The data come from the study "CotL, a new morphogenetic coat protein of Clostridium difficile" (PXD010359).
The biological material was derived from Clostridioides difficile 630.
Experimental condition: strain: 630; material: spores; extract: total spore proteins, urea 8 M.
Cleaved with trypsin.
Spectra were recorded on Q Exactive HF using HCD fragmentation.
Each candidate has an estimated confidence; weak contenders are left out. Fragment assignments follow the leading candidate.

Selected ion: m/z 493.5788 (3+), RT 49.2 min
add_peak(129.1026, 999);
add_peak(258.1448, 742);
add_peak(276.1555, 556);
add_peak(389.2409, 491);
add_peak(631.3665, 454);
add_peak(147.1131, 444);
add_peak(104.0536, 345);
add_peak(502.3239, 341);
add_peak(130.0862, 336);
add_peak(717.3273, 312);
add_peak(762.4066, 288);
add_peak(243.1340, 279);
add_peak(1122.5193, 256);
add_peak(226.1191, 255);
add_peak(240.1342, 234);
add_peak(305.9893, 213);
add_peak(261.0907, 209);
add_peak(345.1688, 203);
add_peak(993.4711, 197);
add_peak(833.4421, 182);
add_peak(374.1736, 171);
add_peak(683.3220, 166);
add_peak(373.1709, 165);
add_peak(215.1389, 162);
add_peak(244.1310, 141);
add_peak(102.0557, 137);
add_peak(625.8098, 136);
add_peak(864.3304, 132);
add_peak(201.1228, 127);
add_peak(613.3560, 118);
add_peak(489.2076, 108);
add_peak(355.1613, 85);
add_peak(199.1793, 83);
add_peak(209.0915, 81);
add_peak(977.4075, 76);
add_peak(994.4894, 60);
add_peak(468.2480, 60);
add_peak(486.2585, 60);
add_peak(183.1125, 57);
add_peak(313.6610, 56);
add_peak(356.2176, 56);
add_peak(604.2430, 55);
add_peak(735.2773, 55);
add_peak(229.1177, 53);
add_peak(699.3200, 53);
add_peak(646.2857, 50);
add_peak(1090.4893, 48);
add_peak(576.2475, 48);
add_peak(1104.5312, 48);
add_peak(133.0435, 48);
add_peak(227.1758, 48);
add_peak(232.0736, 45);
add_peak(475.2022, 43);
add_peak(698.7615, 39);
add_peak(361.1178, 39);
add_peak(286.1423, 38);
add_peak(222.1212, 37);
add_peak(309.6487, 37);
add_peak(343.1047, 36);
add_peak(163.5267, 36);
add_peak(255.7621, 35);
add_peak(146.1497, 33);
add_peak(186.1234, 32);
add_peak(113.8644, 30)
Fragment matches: 147.1131 y(1) +K, 276.1555 y(2) +E, 389.2409 y(3) +I, 502.3239 y(4) +I, 631.3665 y(5) +E, 762.4066 y(6) +M, 833.4421 y(7) +A, 993.4711 y(8) +C[Carbamidomethyl], 1122.5193 y(9) +E, 625.8098 y(10)++ +K, 683.3220 y(11)++ +D, 229.1177 b(2) +LD, 486.2585 b(4) +KE, 646.2857 b(5) +C[Carbamidomethyl], 717.3273 b(6) +A, 977.4075 b(8) +ME, 489.2076 b(8)++, 1090.4893 b(9) +I, 129.1026 y(1)-H2O, 130.0862 y(1)-NH3, 258.1448 y(2)-H2O, 613.3560 y(5)-H2O, 468.2480 b(4)-H2O, 699.3200 b(6)-H2O, 201.1228 a(2), 199.1793 int II-CO, 215.1389 int EI-CO, 227.1758 int II, 232.0736 int C[Carbamidomethyl]A, 243.1340 int EI, 244.1310 int DK, 261.0907 int ME, 343.1047 int EC[Carbamidomethyl]A-H2O, 355.1613 int DKE-H2O, 356.2176 int EII, 361.1178 int EC[Carbamidomethyl]A, 373.1709 int DKE, 374.1736 int MEI, 102.0557 E immonium, 104.0536 M immonium, 133.0435 C(cam) immonium
Peptide call: LDKEC[Carbamidomethyl]AMEIIEK (99%)
Mods: carbamidomethylation on C5
Molecular formula: C62H107N15O22S2
Explained intensity: 82%
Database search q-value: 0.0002
Order not fixed by the main ion series: none